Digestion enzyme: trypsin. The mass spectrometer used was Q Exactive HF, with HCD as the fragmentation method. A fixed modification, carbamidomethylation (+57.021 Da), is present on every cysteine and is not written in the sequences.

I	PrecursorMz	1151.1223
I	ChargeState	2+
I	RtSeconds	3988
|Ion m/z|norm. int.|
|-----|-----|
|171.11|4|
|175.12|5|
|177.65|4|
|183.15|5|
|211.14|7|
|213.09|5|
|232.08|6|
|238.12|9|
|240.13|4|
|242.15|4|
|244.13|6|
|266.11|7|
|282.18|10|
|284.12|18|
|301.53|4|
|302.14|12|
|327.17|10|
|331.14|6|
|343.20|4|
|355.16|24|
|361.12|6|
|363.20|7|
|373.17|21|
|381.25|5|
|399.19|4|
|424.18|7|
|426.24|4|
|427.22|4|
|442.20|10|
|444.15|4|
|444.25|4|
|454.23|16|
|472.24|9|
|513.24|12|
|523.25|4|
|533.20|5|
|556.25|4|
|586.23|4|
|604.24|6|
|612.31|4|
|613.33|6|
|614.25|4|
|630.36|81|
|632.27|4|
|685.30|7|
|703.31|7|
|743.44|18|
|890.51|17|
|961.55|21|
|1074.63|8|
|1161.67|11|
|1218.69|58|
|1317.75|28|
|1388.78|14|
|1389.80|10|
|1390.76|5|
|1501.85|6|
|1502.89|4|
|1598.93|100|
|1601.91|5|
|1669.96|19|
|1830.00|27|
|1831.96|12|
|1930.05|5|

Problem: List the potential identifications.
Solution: ETAAVCAPLAVGSLAFLPGLSTR (99%)

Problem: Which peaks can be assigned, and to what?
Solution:
- y1, 175.12
- y3, 363.20
- y6, 630.36
- y7, 743.44
- y8, 890.51
- y9, 961.55
- y10, 1074.63
- y11, 1161.67
- y12, 1218.69
- y13, 1317.75
- y14, 1388.78
- y16, 1598.93
- y17, 1669.96
- y18, 1830.00
- b3, 302.14
- b4, 373.17
- b5, 472.24
- b6, 632.27
- b7, 703.31
- y6-NH3, 613.33
- b2-H2O, 213.09
- b3-H2O, 284.12
- b4-H2O, 355.16
- b5-H2O, 454.23
- b7-H2O, 685.30
- a5, 444.25
- int(AV), 171.11
- int(PL-CO), 183.15
- int(PL), 211.14
- int(CA), 232.08
- int(AAV), 242.15
- int(TAA), 244.13
- int(APL), 282.18
- int(AVC), 331.14
- int(TAAV), 343.20
- int(PLAV), 381.25

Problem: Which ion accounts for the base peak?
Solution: The m/z 1598.93 peak is y16, meaning the last 16 residues (PLAVGSLAFLPGLSTR), charge 1+.